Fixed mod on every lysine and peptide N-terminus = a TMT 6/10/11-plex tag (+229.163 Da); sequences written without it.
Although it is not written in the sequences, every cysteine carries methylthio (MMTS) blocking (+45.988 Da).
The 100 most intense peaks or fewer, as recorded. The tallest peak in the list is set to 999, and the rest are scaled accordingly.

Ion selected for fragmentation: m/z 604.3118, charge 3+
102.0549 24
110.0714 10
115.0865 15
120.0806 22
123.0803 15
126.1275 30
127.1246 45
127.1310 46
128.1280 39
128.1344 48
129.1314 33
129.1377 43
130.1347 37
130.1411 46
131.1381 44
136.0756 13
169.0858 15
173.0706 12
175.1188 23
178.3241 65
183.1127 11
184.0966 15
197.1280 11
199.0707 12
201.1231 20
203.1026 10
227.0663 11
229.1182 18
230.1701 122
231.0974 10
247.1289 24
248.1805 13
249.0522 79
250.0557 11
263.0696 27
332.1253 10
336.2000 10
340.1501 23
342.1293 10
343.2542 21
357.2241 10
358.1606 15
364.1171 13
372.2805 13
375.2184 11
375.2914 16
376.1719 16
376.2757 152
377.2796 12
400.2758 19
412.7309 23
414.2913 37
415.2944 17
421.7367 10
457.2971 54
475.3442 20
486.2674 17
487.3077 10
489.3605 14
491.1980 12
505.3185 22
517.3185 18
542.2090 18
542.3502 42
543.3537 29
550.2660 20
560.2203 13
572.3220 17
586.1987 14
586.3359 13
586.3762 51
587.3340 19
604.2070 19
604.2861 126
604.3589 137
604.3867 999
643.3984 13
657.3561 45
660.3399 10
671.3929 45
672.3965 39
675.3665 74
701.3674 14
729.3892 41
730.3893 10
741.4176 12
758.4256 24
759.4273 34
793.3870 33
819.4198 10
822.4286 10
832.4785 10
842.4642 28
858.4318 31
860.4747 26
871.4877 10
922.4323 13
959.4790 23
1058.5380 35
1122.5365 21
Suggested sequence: GIGW(diox)LTEGSVEVM(ox)R (prob. 0.90)
Mods: dioxidation on W4 and oxidation on M13; Chemical formula: C75[13C]4H128N19[15N]O26S; Theoretical neutral mass: 1809.9134 Da; Precursor error: +0.1 ppm; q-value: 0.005; Species: Mus musculus; Neutral mass: 1809.914 Da; Order not fixed by the main ion series: G1-I2, L5-T6, G8-V10, E11-M13
Assignments: 175.1188 y1, 550.2660 y4, 793.3870 y7, 922.4323 y8, 400.2758 b2, 457.2971 b3, 675.3665 b4, 357.2241 y3-64, 486.2674 y4-64, 729.3892 y7-64, 858.4318 y8-64, 959.4790 y9-64, 657.3561 b4-18, 871.4877 b6-18, 372.2805 a2, 102.0549 imm. E, 230.1701 tag ion, 126.1275 tag reporter, 127.1246 tag reporter, 127.1310 tag reporter, 128.1280 tag reporter, 128.1344 tag reporter, 129.1314 tag reporter, 129.1377 tag reporter, 130.1347 tag reporter, 130.1411 tag reporter, 131.1381 tag reporter, 730.3893 y7-64 13C

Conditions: Sample source (organism): Mus musculus. Experimental condition: strain: C57BL/6J; material: quadriceps muscle; extract: TiO2 phosphopeptide enrichment (acetyl-lysine flow-through); sex: male; mixed groups: young, aged, aged + Corylin, pooled reference. Protein digestion was performed with trypsin. What were the spectra measured on? Orbitrap Fusion Lumos.